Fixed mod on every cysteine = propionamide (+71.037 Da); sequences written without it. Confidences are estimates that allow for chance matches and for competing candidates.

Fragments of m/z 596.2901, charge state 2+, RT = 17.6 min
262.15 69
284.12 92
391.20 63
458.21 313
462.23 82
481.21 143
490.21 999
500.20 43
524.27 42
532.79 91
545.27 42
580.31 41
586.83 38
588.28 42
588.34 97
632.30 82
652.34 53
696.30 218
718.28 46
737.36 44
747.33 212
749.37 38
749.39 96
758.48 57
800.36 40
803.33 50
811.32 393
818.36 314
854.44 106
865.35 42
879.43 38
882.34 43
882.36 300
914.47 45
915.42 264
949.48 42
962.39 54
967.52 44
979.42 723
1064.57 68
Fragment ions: {"y2": 262.15, "y3": 391.20, "y4": 462.23, "y6": 696.30, "y7": 811.32, "y8": 882.36, "y9": 979.42, "y9++": 490.21, "y5-CH4SO": 545.27, "y6-CH4SO": 632.30, "y7-CH4SO": 747.33, "y8-CH4SO": 818.36, "y9-CH4SO": 915.42, "y9-NH3": 962.39, "y9-CH4SO++": 458.21, "y9-H2O++": 481.21, "PAN(+0.98) internal": 284.12}
Peptide call: VLPAN(+0.98)SM(+15.99)AESR - secure, 99%
Formula: C48H82N14O19S | Error: +4.6 ppm | Share of listed intensity explained: 78% | Cleavages seen: 7 of 10 | From protein: Plasma membrane calcium-transporting ATPase 4 (ATP2B4, P23634) | Position in protein: 8-18

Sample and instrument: The biological source of the sample is Homo sapiens. Sample details: material: cerebral cortex; clinical group: chronic traumatic encephalopathy; extract: sarkosyl-insoluble fraction. For digestion, trypsin was used. The peptides were measured on timsTOF Pro.